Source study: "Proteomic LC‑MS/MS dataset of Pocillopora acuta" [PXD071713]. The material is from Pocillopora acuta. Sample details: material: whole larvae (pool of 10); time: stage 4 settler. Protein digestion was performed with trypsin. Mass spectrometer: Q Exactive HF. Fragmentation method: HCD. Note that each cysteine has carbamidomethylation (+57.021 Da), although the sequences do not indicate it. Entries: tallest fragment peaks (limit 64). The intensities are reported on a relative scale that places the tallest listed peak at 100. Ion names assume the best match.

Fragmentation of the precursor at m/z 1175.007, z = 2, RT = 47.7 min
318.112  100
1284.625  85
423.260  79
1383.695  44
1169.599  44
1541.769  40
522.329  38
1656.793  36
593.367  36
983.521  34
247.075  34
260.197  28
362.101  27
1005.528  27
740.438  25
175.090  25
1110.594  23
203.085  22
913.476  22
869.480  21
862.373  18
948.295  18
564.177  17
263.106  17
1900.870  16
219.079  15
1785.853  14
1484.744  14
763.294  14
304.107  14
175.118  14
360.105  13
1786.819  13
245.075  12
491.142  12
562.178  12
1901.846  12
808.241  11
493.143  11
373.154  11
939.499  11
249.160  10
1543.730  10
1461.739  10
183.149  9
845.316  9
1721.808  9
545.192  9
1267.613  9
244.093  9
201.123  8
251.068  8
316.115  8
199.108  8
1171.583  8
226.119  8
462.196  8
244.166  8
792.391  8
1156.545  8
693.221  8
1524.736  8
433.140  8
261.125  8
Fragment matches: y2 +LK 260.197, y3 +Y 423.260, y4 +V 522.329, y5 +A 593.367, y6 +F 740.438, y7 +E 869.480, y8 +N 983.521, y9 +W 1169.599, y10 +D 1284.625, y11 +V 1383.695, y12 +T 1484.744, y13 +G 1541.769, y14 +D 1656.793, y15 +E 1785.853, y16 +D 1900.870, b2 +AM 203.085, b3 +D 318.112, b5 +MD 564.177, b6 +E 693.221, b7 +D 808.241, y10-NH3 1267.613, y13-NH3 1524.736, a2 175.090, int. TV 201.123, int. MD-CO 219.079, int. NE 244.093, int. DE 245.075, int. MD 247.075, int. DED 360.105, int. DMD 362.101, int. NEFA 462.196, int. DMDE 491.142, int. MDMD 493.143
Likeliest peptide: AMDMDEDGTVDWNEFAVYLK (almost certain)
Calculated monoisotopic mass: 2347.9977 Da
Bond coverage: 17 of 19
Neutral mass: 2347.999 Da